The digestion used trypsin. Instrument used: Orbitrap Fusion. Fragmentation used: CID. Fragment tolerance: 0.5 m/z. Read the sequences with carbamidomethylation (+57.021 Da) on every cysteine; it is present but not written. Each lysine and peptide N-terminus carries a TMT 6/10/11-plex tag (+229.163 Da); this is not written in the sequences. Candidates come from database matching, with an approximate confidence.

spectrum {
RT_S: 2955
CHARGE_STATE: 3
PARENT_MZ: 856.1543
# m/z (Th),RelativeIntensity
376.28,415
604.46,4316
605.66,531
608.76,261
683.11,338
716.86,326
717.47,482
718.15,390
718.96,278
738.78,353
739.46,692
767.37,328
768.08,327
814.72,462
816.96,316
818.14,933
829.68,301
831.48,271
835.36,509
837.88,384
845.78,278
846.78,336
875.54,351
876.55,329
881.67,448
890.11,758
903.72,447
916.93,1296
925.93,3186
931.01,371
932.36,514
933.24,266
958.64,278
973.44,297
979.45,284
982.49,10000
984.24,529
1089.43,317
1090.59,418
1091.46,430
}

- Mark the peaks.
  376.28 y1, 604.46 y3, 605.66 y3 isotope, 717.47 y4, 818.14 b12^2+, 875.54 y6, 890.11 b14^2+, 916.93 b15-18^2+ or b15-17^2+, 925.93 b15^2+, 982.49 b16^2+, 1090.59 y9

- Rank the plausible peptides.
  RSQYPEIIFLGTGSAIPMK
Reliability: confident, 99%

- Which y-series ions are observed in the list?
  y1, y3, y4, y6 and y9.

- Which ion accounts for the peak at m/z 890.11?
  m/z 890.11: b14^2+, the first 14 residues (RSQYPEIIFLGTGS), charge 2+.

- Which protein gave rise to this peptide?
  Zinc phosphodiesterase ELAC protein 2 (ELAC2, Q9BQ52), residues 477 to 495.